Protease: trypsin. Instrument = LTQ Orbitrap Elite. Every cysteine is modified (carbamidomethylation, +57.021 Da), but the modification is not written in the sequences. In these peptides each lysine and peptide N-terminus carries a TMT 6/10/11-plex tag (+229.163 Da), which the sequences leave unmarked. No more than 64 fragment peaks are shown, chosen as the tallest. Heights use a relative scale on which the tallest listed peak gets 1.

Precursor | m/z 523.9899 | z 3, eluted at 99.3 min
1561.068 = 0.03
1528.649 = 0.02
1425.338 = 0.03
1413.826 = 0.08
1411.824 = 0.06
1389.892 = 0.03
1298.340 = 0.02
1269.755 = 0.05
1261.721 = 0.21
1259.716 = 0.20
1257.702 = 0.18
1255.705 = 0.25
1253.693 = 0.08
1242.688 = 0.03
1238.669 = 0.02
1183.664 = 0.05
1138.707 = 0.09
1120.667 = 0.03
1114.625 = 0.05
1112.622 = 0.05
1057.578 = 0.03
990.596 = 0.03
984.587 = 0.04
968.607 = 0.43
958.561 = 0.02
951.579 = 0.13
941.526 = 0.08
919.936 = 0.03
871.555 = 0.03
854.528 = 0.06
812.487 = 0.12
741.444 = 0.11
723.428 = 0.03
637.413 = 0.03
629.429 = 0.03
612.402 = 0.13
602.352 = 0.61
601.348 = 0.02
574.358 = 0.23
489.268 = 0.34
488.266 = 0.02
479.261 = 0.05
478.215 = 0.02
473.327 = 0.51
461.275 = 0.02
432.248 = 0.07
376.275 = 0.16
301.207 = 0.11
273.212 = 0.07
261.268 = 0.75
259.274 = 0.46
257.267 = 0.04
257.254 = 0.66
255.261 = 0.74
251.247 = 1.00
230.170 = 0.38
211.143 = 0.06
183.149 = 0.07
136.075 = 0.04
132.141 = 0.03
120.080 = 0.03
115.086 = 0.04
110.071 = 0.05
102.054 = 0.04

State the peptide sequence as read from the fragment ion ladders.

The precursor's neutral mass is 1568.948 Da, given m/z 523.9899 and charge 3+.

The y ions, taken from the C-terminus, build up from water plus a proton (19.018):
y1 376.275: +357.257 = K(+229.16)
y2 473.327: +97.052 = P
y3 629.429: +156.102 = R
y5 871.555: +242.126 = perhaps E + L/I (order unknown)
y6 968.607: +97.052 = P
y8 1138.707: +170.100 = perhaps A + V, or G + L/I (order unknown)
y9 1269.755: +131.048 = M
Subtract the last y ion from the whole peptide (MH+): 300.20 = A with the terminal +229.16

From the N-terminus, the b series, with one proton (1.007) as its origin:
b1 301.207: +300.200 = A with the terminal +229.16
b2 432.248: +131.041 = M
b3 489.268: +57.020 = G
b4 602.352: +113.084 = L/I
b6 812.487: +210.135 = perhaps L/I + P (order unknown)
b7 941.526: +129.039 = E
What is left from the last b ion to MH+ less water: 610.42 = an unresolved gap

Joining the ladders at b 812.487 and y 871.555: 113.08 = L/I

AMGLPLERPK is the matched peptide, and its calculated mass is 1568.948 Da. The mass differences alone cannot distinguish L from I.

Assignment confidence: confident
Peak identities:
ion	m/z
immonium E	102.054
intact tag	230.170
a1	273.212
b1	301.207
y1	376.275
b2	432.248
a3	461.275
y2	473.327
b3	489.268
a4	574.358
b4	602.352
y3-NH3	612.402
y3	629.429
y4-NH3	741.444
b6	812.487
y5-NH3	854.528
y5	871.555
b7	941.526
y6-NH3	951.579
y6	968.607
y8	1138.707
y9	1269.755